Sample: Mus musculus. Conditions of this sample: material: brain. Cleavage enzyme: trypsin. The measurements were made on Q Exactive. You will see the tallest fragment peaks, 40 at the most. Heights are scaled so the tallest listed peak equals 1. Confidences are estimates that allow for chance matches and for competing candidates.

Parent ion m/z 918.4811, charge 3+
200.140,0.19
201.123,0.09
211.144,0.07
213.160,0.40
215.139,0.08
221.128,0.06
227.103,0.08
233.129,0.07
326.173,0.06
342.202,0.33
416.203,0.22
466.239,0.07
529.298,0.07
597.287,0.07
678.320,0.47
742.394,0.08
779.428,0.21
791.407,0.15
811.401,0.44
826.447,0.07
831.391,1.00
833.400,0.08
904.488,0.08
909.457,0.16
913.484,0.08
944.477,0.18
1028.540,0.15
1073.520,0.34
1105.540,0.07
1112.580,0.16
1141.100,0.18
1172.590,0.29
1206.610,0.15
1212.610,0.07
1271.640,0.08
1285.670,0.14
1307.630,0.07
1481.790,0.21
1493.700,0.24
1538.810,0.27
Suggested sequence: LVEMGPAGAQ[Deamidated]FLGPVIVEIPHFGSMR (confidence 90%)
Mods: deamidation on Q10
Error: +4.9 ppm
Intensity explained: 58%
Bonds covered: 14 of 25
Order not shown by the fragments: L1-V2, P6-A7, G8-F11, P14-V15, P20-H21, F22-R26
Ions assigned: y5 (597.287), y7 +PH (831.391), y7 2+ (416.203), y8 +I (944.477), y9 +E (1073.520), y10 +V (1172.590), y11 +I (1285.670), y13 +PV (1481.790), y14 +G (1538.810), y15 2+ +L (826.447), y19 2+ (1028.540), y21 2+ +PA (1112.580), y22 2+ +G (1141.100), y23 2+ +M (1206.610), b2 +LV (213.160), b3 +E (342.202), int IP (211.144)